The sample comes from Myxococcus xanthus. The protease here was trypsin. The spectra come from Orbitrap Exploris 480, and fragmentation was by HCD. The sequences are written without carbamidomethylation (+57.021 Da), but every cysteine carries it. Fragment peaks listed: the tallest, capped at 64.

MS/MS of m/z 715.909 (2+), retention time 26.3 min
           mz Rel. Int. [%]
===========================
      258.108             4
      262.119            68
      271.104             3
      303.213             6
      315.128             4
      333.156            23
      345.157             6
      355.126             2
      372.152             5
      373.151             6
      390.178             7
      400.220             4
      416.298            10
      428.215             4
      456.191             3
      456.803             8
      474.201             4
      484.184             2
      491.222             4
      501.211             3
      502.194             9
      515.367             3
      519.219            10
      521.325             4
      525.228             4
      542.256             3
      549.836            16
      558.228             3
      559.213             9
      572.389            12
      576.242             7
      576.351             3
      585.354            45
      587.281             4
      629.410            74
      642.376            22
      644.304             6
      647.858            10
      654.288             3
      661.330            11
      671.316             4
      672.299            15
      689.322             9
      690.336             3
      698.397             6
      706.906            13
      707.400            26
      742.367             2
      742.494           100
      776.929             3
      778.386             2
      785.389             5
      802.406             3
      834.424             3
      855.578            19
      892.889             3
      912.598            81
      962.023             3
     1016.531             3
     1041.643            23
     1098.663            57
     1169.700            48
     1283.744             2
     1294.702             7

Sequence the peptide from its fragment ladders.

Precursor at m/z 715.909 and 2+, hence neutral mass 1429.803 Da.

y ladder (C-terminus first), start = water + proton (19.018):
y2 303.213: +284.195 = a gap, perhaps K + R
y3 416.298: +113.085 = L/I
y4 515.367: +99.069 = V
y5 572.389: +57.022 = G
y6 629.410: +57.021 = G
y7 742.494: +113.084 = L/I
y8 855.578: +113.084 = L/I
y9 912.598: +57.020 = G
y10 1041.643: +129.045 = E
y11 1098.663: +57.020 = G
y12 1169.700: +71.037 = A
y13 1283.744: +114.044 = N
From: last y ion; to: whole peptide (MH+); difference: 147.07 = F

Stepping through the b ions from the N-terminus, beginning from a proton (1.007):
b2 262.119: +261.112 = a gap, perhaps F + N
b3 333.156: +71.037 = A
b4 390.178: +57.022 = G
b5 519.219: +129.041 = E
b6 576.242: +57.023 = G
b7 689.322: +113.080 = L/I
b8 802.406: +113.084 = L/I

Putting the steps together: FNAGEGLLGGVL[284.195]. This is not a full sequence. Any L could be I.

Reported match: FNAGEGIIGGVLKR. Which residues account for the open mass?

Gap 284.195 -> KR (284.196)
The whole peptide comes to 1429.804 Da, against 1429.803 measured.

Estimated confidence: 99%
Fragment assignments: 258.108 int. AGE | 262.119 b2 | 303.213 y2 | 315.128 int. AGEG | 333.156 b3 | 372.152 int. NAGE | 373.151 b4-NH3 | 390.178 b4 | 416.298 y3 | 456.803 y9²⁺ | 491.222 a5 | 501.211 b5-H2O | 502.194 b5-NH3 | 515.367 y4 | 519.219 b5 | 521.325 y10²⁺ | 549.836 y11²⁺ | 558.228 b6-H2O | 559.213 b6-NH3 | 572.389 y5 | 576.242 b6 | 576.351 y12-H2O²⁺ | 585.354 y12²⁺ | 629.410 y6 | 642.376 y13²⁺ | 661.330 a7 | 671.316 b7-H2O | 672.299 b7-NH3 | 689.322 b7 | 706.906 precursor-H2O²⁺ | 707.400 precursor-NH3²⁺ | 742.494 y7 | 785.389 b8-NH3 | 802.406 b8 | 855.578 y8 | 912.598 y9 | 1041.643 y10 | 1098.663 y11 | 1169.700 y12 | 1283.744 y13